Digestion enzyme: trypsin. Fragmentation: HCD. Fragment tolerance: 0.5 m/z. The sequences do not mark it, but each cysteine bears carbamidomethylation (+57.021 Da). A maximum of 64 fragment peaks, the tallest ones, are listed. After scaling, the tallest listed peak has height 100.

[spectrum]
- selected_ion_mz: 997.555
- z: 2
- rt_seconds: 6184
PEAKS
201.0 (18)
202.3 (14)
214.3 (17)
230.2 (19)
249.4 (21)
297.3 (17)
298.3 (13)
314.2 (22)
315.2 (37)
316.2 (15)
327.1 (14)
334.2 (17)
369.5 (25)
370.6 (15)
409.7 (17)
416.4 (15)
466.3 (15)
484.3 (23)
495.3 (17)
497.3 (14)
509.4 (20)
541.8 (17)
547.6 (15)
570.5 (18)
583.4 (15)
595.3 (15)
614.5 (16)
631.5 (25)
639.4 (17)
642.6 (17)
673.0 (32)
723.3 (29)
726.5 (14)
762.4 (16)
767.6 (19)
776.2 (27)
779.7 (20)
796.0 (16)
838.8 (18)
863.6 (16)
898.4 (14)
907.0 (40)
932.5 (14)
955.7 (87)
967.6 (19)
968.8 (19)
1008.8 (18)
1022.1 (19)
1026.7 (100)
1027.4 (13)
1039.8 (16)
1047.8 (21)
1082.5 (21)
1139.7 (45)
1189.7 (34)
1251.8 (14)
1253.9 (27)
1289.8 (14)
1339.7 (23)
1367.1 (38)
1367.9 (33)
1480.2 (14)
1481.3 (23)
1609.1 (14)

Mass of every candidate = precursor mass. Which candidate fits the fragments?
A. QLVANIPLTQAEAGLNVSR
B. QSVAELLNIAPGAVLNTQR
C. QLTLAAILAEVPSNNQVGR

B

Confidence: 99%
Peak identities: 1026.7 = y10 | 955.7 = y9 | 1139.7 = y11 | 1367.1 = y13 | 315.2 = b3 | 1367.9 = y13 isotope | 1253.9 = y12 | 369.5 = b4-NH3 | 631.5 = y5 | 570.5 = y11++ | 297.3 = b3-H2O | 614.5 = y5-NH3 | 1039.8 = b10 | 497.3 = b5-H2O | 1609.1 = y15